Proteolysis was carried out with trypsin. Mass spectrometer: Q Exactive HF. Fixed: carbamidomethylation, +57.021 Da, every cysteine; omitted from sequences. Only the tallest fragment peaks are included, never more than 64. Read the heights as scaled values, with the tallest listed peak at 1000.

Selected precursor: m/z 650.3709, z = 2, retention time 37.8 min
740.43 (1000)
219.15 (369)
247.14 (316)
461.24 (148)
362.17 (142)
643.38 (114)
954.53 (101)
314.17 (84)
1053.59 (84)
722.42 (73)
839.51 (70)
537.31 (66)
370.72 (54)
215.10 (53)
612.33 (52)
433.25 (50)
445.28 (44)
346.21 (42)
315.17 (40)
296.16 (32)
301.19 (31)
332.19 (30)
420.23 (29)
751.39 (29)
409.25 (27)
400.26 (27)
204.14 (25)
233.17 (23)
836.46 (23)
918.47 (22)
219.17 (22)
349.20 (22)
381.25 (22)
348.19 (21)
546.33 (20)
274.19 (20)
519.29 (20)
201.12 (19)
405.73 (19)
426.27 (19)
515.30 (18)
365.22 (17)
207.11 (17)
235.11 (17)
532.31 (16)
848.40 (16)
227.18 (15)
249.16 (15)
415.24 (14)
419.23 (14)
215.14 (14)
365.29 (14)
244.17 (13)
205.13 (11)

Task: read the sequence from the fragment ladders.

Charge 2+ and m/z 650.3709 put the neutral mass of the precursor at 1298.727 Da.

y fragments, read from the C-terminus, starting with one water and one proton (19.018):
y2 204.14: +185.12 = possibly G + K (order not shown)
y3 332.19: +128.05 = Q
y4 445.28: +113.09 = L/I
y5 546.33: +101.05 = T
y6 643.38: +97.05 = P
y7 740.43: +97.05 = P
y8 839.51: +99.08 = V
y9 954.53: +115.02 = D
y10 1053.59: +99.06 = V
Subtracting the last y ion from MH+: 246.14 = possibly F + V (order not shown)

Reading from the N-terminal end, the b series starts at a proton (1.007):
b2 247.14: +246.13 = possibly F + V (order not shown)
b3 346.21: +99.07 = V
b4 461.24: +115.03 = D

Sequence with mass gaps: [gap 246.13]VDVPPTLQ[gap 185.12]. L stands for leucine or isoleucine, which have the same mass.

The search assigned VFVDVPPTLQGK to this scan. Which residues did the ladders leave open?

The gap of 246.13 is VF, calculated 246.137.
The gap of 185.12 is GK, calculated 185.116.
Peptide mass: 1298.723 Da (calculated).

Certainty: very high
Marked peaks: 204.14 -> y2 | 215.10 -> VD internal | 215.14 -> TL internal | 219.15 -> a2 | 247.14 -> b2 | 296.16 -> PPT internal | 314.17 -> VDV internal | 315.17 -> y3-17 | 332.19 -> y3 | 346.21 -> b3 | 362.17 -> FVD internal | 370.72 -> y7^2 | 409.25 -> PPTL internal | 433.25 -> a4 | 445.28 -> y4 | 461.24 -> b4 | 537.31 -> PPTLQ internal | 546.33 -> y5 | 643.38 -> y6 | 722.42 -> y7-18 | 740.43 -> y7 | 839.51 -> y8 | 954.53 -> y9 | 1053.59 -> y10